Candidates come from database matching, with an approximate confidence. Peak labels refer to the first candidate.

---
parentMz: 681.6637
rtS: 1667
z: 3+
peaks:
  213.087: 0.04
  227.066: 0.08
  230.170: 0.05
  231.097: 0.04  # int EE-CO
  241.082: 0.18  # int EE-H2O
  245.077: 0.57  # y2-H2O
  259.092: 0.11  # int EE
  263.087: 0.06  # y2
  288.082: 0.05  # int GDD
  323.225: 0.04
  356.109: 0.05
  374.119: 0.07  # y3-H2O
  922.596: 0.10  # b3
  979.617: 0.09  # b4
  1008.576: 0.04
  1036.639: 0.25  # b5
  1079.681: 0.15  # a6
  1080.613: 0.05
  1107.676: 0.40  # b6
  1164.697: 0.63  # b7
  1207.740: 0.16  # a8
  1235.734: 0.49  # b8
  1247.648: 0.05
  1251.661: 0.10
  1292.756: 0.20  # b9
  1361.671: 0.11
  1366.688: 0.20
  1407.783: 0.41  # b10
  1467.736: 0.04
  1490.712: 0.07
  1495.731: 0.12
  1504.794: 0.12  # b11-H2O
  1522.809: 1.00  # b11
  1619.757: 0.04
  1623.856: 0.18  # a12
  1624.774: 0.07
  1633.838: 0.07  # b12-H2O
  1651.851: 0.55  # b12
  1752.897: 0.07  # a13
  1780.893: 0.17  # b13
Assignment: [TMTpro]-K[TMTpro]GQGGAGAGDDEEED (99%)
Elemental formula: C70[13C]14H133N19[15N]4O35 | Calculated monoisotopic mass: 2041.9686 Da | Error: +0.4 ppm | Bond coverage: 11 of 14 | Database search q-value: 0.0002 | Observed mass: 2041.969 Da | Order taken from the database: K1-Q3, E14-D15

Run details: The sample was taken from Rattus norvegicus. Proteolytic enzyme: trypsin. MS instrument: Q Exactive HF.